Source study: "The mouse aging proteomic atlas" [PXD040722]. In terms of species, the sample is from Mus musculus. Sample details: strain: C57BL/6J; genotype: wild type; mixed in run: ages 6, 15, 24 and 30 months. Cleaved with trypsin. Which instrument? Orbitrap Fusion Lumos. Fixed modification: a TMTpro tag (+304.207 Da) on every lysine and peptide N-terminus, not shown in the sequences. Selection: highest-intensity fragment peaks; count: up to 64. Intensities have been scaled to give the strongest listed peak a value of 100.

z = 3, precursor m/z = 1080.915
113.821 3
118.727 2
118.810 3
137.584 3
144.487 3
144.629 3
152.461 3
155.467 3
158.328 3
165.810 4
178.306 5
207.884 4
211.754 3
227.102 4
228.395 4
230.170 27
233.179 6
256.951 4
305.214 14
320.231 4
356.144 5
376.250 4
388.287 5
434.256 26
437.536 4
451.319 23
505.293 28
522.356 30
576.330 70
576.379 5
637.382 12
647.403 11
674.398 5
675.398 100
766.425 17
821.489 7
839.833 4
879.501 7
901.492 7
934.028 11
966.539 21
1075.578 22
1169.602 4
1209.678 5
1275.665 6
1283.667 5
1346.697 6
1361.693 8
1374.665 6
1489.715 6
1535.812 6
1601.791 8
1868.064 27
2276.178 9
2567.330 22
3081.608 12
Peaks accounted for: 227.10 internal PE, 305.21 intact tag, 356.14 internal PEE, 434.26 b1+, 451.32 y1+, 505.29 b2+, 522.36 y2+, 576.33 b3+, 637.38 y3+, 647.40 a4+, 675.40 b4+, 766.43 y4+, 879.50 y5+, 901.49 b6+, 934.03 y11++, 966.54 y6+, 1283.67 y18++, 1374.67 b11+
Putative peptide: EAAVPEEEGGTPEKEISIEDAK
Assignment confidence: 0.99
Other candidates: none
Calculated mass: 3239.7231 Da
Intensity explained: 60%
Bonds covered: 12 of 21
Protein: Ryanodine receptor 2 (Ryr2, E9Q401)
Measured neutral mass: 3239.723 Da
Order not shown by the fragments: P5-E6, E7-T11, P12-I16